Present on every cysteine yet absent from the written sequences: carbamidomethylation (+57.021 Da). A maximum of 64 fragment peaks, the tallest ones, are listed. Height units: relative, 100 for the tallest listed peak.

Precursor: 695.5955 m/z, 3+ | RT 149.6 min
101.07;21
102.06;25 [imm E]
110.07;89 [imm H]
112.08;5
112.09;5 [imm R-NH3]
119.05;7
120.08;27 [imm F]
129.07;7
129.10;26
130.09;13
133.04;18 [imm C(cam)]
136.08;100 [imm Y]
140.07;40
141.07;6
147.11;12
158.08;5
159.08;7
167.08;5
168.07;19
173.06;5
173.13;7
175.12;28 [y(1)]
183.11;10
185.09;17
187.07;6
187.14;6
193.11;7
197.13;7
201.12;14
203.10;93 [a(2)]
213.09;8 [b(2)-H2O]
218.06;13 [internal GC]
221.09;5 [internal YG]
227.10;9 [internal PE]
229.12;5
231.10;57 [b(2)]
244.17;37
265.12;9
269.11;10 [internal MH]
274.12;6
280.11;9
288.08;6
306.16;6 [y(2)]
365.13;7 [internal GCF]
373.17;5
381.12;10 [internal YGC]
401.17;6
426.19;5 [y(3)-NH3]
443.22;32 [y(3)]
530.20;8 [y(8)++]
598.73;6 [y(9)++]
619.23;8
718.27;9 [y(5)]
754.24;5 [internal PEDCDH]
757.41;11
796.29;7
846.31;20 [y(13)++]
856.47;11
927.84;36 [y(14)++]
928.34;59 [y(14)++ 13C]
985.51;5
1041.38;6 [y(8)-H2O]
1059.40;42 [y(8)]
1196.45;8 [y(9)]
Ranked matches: {"TEYGCFMHPEDCDHMR": 0.99}
PTMs: only the fixed ones; Precursor error: +0.1 ppm; Cleavages seen: 8 of 15; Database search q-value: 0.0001; Protein: Reticulocalbin-3 (Bma-calu-1, A0A4E9ETW3); Residues: 160-175; Taxon: Brugia malayi; Precursor neutral mass: 2083.765 Da; Residues whose order the peaks leave open: T1-E2, G4-M7, P9-D11, C12-D13

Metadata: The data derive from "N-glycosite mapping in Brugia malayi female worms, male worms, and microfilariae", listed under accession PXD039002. The biological material was derived from Brugia malayi. Sample details: material: whole worms; time: adult male; treatment: PNGase F deglycosylation in 18O water; extract: total tryptic peptides (no enrichment). For digestion, trypsin was used. Mass spectrometer: Q Exactive.